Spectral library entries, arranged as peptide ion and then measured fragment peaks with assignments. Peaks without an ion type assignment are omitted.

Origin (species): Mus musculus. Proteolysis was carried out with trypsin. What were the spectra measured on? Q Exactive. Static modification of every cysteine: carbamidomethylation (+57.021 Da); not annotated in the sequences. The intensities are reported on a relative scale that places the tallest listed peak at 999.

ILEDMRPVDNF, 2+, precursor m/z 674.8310
199.180:999 = a2, 120.081:731 = imm F, 878.417:567 = y7, 1122.486:460 = y9, 227.175:344 = b2
993.443:193 = y8, 1235.567:156 = y10, 169.133:138 = PV-CO internal, 1069.525:91 = b9, 1105.467:88 = y9-NH3
230.076:82 = DN internal, 747.377:78 = y6, 102.055:77 = imm E, 532.217:51 = EDMR internal, 591.274:48 = y5
197.128:47 = PV internal
Chance of being right: 0.99